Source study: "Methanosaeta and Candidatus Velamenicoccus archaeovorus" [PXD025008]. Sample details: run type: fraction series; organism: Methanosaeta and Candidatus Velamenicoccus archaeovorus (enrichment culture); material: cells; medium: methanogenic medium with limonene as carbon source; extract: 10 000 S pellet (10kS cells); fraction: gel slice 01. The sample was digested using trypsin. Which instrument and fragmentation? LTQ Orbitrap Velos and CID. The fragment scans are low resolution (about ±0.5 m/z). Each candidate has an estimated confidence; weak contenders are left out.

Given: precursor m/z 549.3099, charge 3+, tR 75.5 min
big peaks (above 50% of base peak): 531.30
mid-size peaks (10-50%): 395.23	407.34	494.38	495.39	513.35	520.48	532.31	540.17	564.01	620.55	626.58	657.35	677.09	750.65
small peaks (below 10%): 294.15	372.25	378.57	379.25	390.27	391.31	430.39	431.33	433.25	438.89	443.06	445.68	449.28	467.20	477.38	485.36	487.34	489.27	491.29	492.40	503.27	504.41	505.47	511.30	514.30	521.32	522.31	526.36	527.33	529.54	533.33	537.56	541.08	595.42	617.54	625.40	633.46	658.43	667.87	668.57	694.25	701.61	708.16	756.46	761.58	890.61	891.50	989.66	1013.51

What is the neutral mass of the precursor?
1644.908 Da [(m/z − 1.00728) × 3].

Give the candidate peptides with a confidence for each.
  QSAQEIVEQLLLFK 99%

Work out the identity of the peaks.
677.09: b_12(2+) | 620.55: b_11(2+) | 495.39: y_8(2+) | 750.65: b_13(2+) or y_13-18(2+) | 407.34: y_3 | 657.35: b_6 | 564.01: b_10(2+) | 520.48: y_4 | 633.46: y_5 | 756.46: b_7 | 890.61: y_7 | 658.43: b_6 13C | 761.58: y_6 | 526.36: b_5-18 | 294.15: y_2 | 989.66: y_8 | 390.27: y_3-17 | 1013.51: b_9

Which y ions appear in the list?
y2, y3, y4, y5, y6, y7 and y8.

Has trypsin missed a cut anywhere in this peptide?
Count: 0.

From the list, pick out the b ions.
b6, b7, b9, b10, b11 and b12.